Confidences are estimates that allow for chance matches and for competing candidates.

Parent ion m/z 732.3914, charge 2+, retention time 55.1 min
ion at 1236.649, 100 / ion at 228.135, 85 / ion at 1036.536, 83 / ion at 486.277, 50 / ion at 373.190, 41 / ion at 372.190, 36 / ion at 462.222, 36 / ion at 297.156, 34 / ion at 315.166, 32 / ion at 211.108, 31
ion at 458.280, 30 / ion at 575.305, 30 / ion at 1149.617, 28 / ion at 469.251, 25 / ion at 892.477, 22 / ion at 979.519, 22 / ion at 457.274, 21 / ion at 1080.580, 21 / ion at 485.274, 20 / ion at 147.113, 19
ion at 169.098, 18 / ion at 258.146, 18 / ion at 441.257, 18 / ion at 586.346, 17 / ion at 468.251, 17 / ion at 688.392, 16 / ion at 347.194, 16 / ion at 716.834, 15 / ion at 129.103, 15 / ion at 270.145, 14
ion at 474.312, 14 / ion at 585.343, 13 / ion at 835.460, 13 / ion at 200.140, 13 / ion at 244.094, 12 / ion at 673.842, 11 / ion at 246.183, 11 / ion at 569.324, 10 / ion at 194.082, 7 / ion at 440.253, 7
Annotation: [(147.113, "y1"), (347.194, "y3"), (462.222, "y4"), (575.305, "y5"), (688.392, "y6"), (835.460, "y7"), (892.477, "y8"), (979.519, "y9"), (1036.536, "y10"), (1149.617, "y11"), (1236.649, "y12"), (228.135, "b2"), (315.166, "b3"), (485.274, "b5"), (129.103, "y1-H2O"), (258.146, "y2-H2O"), (211.108, "b2-NH3"), (297.156, "b3-H2O"), (468.251, "b5-NH3"), (200.140, "a2")]
Potential peptides:
- VQSLGSGFIIDAEK (almost certain)
Mods: none
Monoisotopic mass: 1462.7668 Da
Mass error: +1.0 ppm
Explained intensity: 62%
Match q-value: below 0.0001
Source protein: Probable periplasmic serine endoprotease DegP-like (BruAb1_1389, Q57CB4)
Location: 107-120
Order taken from the database: V1-Q2, A12-E13

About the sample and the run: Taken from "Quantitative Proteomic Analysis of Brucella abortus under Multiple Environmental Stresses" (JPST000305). Organism(s): Brucella abortus. The sample: strain: 104-M; material: cells. Protease used: trypsin. Instrument: Q Exactive.